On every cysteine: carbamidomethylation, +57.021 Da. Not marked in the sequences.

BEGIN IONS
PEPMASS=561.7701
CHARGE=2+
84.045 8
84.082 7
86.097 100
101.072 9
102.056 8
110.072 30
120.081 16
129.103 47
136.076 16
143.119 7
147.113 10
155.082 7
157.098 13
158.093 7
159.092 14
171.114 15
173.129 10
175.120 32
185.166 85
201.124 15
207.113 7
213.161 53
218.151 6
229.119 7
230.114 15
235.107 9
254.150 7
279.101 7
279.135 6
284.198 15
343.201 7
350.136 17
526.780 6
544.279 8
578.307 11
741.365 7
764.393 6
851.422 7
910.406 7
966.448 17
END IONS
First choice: GVDSWQQFR [near certain]
Modifications: none
Molecular formula: C50H71N15O15
Error: +0.2 ppm
Intensity explained: 27%
From protein: D,D-dipeptide-binding periplasmic protein DdpA (ddpA3, A0ABY3Z9R7)
Residues the ladder does not order: G1-V2, Q6-F8
Peak assignments:
129.103  a2
175.120  y1
966.448  y7
120.081  F immonium
159.092  W immonium
157.098  b2
578.307  y4
101.072  Q immonium
84.045  Q-NH3 immonium
851.422  y6
158.093  y1-NH3
764.393  y5

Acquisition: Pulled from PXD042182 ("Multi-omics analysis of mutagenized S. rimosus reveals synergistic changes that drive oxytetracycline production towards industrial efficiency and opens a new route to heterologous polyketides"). The sample comes from Streptomyces rimosus subsp. rimosus. Sample details: material: cells. Enzyme: trypsin. The instrument used was Q Exactive HF. The peak lists were processed by MaxQuant, which moves fragments of known charge to their 1+ m/z.